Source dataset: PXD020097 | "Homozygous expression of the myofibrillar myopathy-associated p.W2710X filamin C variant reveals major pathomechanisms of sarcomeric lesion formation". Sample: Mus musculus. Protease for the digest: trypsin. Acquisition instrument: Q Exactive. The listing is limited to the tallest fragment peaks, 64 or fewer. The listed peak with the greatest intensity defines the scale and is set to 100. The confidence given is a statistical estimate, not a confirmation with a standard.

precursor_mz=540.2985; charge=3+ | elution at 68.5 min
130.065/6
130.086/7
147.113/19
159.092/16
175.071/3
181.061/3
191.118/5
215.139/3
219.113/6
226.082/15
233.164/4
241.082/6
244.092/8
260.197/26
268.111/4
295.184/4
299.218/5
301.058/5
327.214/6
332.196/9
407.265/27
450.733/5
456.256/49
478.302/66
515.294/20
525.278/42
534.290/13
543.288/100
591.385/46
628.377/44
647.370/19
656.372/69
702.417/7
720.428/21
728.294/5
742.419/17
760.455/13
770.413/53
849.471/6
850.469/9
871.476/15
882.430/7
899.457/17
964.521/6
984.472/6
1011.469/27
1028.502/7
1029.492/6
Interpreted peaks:
mz,ion
147.11,y1 +K
260.20,y2 +L
407.27,y3 +F
478.30,y4 +A
591.39,y5 +I
720.43,y6 +E
849.47,y7 +E
327.21,b2 +(cam)-RI
456.26,b3 +E
543.29,b4 +S
656.37,b5 +L
770.41,b6 +N
899.46,b7 +E
1028.50,b8 +E
130.09,y1-17
702.42,y6-18
525.28,b4-18
882.43,b7-17
1011.47,b8-17
299.22,a2
515.29,a4
628.38,a5
742.42,a6
534.29,parent-18(3+)
191.12,AF-28 internal
219.11,AF internal
226.08,NE-18 internal
244.09,NE internal
332.20,IAF internal
Likeliest peptide: (cam)-RIESLNEEIAFLK (likely)